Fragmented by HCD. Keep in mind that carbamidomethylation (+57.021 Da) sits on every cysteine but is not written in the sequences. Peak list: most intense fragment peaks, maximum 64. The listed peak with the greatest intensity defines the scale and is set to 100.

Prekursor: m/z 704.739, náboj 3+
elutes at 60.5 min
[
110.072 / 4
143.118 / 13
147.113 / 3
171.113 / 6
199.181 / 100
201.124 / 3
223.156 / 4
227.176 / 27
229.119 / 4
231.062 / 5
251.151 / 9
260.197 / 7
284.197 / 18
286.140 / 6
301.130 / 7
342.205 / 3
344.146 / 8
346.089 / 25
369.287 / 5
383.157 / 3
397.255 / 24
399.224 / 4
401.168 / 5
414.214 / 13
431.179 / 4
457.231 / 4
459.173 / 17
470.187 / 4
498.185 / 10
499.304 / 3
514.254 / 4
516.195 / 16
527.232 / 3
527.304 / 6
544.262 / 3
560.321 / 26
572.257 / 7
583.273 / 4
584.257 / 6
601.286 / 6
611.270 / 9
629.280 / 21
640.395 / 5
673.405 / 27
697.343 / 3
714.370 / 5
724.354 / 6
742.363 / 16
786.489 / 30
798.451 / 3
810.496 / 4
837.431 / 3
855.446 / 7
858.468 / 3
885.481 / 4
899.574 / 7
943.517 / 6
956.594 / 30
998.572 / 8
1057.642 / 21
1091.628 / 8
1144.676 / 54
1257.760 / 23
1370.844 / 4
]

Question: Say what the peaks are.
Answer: 147.113 y1, 260.197 y2, 397.255 y3, 560.321 y4, 673.405 y5, 786.489 y6, 899.574 y7, 956.594 y8, 1057.642 y9, 1144.676 y10, 1257.760 y11, 1370.844 y12, 858.468 y15(2+), 943.517 y17(2+), 227.176 b2, 284.197 b3, 742.363 b7, 855.446 b8, 724.354 b7-H2O, 837.431 b8-H2O, 199.181 a2, 714.370 a7, 143.118 int. IG-CO, 171.113 int. IG, 201.124 int. LS, 223.156 int. HL-CO, 229.119 int. ID, 231.062 int. DD, 251.151 int. HL, 286.140 int. GID, 301.130 int. YH, 342.205 int. DLL, 344.146 int. IDD, 346.089 int. DDD, 399.224 int. IGID, 401.168 int. GIDD, 414.214 int. LYH, 457.231 int. DDLL, 459.173 int. IDDD, 110.072 H immonium

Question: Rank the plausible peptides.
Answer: LIGIDDDLLSTGIILYHLK
Confidence in the match: 0.99
Alternative assignments: n/a

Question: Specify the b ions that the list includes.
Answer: b2, b3, b7 and b8.

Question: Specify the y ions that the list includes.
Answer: y1, y2, y3, y4, y5, y6, y7, y8, y9, y10, y11, y12, y15 and y17.

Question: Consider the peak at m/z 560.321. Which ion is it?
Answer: The peak at m/z 560.321 is the ion y4, which here means the last 4 residues (YHLK), charge 1+.